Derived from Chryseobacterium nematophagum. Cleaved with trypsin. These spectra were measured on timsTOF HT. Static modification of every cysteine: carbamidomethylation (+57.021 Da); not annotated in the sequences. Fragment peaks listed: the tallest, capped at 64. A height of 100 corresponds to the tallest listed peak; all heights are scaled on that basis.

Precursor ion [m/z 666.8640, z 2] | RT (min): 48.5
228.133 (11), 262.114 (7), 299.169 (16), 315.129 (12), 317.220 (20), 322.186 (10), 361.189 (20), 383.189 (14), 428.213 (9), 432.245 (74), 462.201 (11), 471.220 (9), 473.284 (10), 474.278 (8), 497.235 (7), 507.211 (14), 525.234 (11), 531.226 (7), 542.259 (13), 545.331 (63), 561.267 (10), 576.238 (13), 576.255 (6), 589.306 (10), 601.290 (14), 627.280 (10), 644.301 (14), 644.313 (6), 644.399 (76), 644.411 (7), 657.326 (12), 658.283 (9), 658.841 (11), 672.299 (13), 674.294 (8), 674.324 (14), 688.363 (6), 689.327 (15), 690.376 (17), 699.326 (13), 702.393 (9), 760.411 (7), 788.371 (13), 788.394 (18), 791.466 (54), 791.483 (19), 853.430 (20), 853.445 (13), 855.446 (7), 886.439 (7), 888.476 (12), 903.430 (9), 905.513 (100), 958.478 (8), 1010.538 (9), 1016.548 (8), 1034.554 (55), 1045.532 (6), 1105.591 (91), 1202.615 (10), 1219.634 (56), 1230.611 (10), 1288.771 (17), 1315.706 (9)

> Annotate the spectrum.
228.133	b2
299.169	b3
315.129	internal NAE
317.220	y3
361.189	internal NFV
428.213	b4
432.245	y4
462.201	internal AENF
525.234	b5-NH3
542.259	b5
545.331	y5
644.399	y6
672.299	b6-NH3
689.327	b6
788.394	b7
791.466	y7
888.476	y8-NH3
905.513	y8
1016.548	y9-H2O
1034.554	y9
1105.591	y10
1202.615	y11-NH3
1219.634	y11

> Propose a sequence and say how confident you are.
INAENFVIDLGK, probability 99%

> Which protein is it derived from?
TonB-dependent siderophore receptor (D1632_01600, A0A3M7LGN4), residues 546 to 557.